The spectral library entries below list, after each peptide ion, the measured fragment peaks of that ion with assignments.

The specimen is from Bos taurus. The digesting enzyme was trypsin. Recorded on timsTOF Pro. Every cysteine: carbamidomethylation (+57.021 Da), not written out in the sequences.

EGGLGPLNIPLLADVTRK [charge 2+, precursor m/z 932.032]
495.293 20
502.280 12
503.327 22 = y4
607.321 15
618.350 34 = y5
624.328 15 = b7
689.390 18 = y6
721.346 17 = b8-NH3
725.443 45 = y13^2
738.373 23 = b8
753.947 22 = y14^2
754.445 43
802.473 15 = y7
810.991 13
833.445 35 = b9-H2O
834.420 20 = b9-NH3
851.459 65 = b9
884.519 10
923.036 32 = parent-H2O^2
1012.609 192 = y9
1239.724 13 = y11
1845.045 138
1863.055 999 = parent
Conf.: 0.99

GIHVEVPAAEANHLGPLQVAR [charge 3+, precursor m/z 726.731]
290.159 23 = b3-H2O
308.170 47 = b3
309.169 24 = b6-H2O^2
323.171 18
325.986 13
369.179 12
372.202 14
379.241 33 = a4
407.242 58 = b4
417.727 16
465.634 12
476.212 13
477.158 23
489.247 12
502.261 14 = b10^2
508.280 13
514.245 13
520.256 17
532.060 16
536.278 54 = b5
552.812 14 = y10^2
553.321 17
593.313 24
635.347 52 = b6
636.343 38
647.322 15
649.333 12
649.849 12
658.336 14
663.337 14 = b13^2
663.828 40
668.663 12
678.170 16
683.417 16 = y6
684.425 23
695.294 15
719.866 28 = b14^2
721.389 79
724.392 14
733.805 13
740.438 182 = y7
748.386 28 = b15^2
787.243 12
801.673 15
804.392 19
813.947 15
821.953 18 = y16^2
831.804 14
833.442 17
853.517 92 = y8
868.950 13
887.970 19
936.006 30 = y18^2
936.516 69
982.436 17
1005.901 12
1116.475 13
1175.658 18 = y11
1438.739 78 = b14
1543.827 215 = y15
1771.931 122 = y17
2008.065 256 = y19
2143.144 54
2178.172 999 = parent
Conf.: 0.99

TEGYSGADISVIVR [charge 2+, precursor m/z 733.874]
210.088 76
231.099 76 = b2
252.098 95
307.123 75
316.157 108
347.129 103
366.101 89
374.200 130
386.278 74
387.265 110 = y3
449.700 77
453.184 79
457.322 73
463.072 92
467.724 78
483.715 104
484.711 101
486.331 161 = y4
486.710 150
510.214 91 = a5
520.231 82
538.207 112 = b5
540.643 81
560.633 87
573.365 400 = y5
576.600 99
595.260 101
597.608 74
598.318 77
606.733 73
632.761 85
633.543 73
633.689 86
634.599 74
639.581 88
677.301 119
686.456 110 = y6
702.863 79
711.273 162
715.858 87
725.317 76
725.364 112 = parent-NH3^2
725.383 115
725.874 145
728.310 82
737.391 74
750.429 79
765.405 75
801.464 539 = y7
803.372 80
837.455 110
848.422 74
872.513 277 = y8
929.529 687 = y9
941.350 77
963.459 87
967.353 88
974.408 99
1007.544 95
1016.566 423 = y10
1018.574 229
1236.649 194 = y12
1304.684 390
1466.715 999
Conf.: 0.99